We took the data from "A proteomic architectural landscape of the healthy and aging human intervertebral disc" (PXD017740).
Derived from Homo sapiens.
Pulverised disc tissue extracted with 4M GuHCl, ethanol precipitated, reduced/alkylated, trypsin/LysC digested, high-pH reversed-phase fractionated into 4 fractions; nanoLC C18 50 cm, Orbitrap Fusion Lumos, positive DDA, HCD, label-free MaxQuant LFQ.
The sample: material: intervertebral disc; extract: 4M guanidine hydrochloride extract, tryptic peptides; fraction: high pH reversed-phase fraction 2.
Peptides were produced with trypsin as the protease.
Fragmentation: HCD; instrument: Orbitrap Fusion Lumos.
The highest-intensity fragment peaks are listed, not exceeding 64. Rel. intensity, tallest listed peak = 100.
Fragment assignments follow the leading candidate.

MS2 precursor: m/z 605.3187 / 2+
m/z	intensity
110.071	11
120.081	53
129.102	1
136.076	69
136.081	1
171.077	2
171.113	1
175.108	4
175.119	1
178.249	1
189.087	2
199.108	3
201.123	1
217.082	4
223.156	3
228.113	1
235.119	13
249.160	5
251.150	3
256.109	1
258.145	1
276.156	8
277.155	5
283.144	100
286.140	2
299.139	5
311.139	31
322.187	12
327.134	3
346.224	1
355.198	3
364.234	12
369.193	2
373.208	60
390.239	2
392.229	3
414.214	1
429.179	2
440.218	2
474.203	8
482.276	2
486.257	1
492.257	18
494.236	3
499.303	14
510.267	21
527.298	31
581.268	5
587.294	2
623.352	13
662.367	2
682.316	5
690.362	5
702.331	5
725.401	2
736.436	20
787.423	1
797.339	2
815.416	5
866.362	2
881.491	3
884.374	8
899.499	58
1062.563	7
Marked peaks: 276.156 -> y2 +T[Formyl]K; 373.208 -> y3 +P; 510.267 -> y4 +H; 623.352 -> y5 +I; 736.436 -> y6 +L; 899.499 -> y7 +Y; 1062.563 -> y8 +Y; 311.139 -> b2 +FY; 474.203 -> b3 +Y; 129.102 -> y1-H2O; 258.145 -> y2-H2O; 355.198 -> y3-H2O; 492.257 -> y4-H2O; 881.491 -> y7-H2O; 283.144 -> a2; 223.156 -> internal IH-CO; 235.119 -> internal HP; 249.160 -> internal YL-CO; 251.150 -> internal IH; 277.155 -> internal YL; 299.139 -> internal YY-CO; 327.134 -> internal YY; 364.234 -> internal LIH; 390.239 -> internal YLI; 440.218 -> internal YYL; 527.298 -> internal YLIH; 110.071 -> imm(H); 120.081 -> imm(F); 136.076 -> imm(Y)
Top candidate: FYYLIHPT[Formyl]K
Certainty: 50%
Other possibilities: FYYLIHPTK[Formyl] (40%)
Source protein: Hyaluronan and proteoglycan link protein 1 (HAPLN1, P10915)
Residues: 261-269
Taxon: Homo sapiens
Precursor neutral mass: 1208.623 Da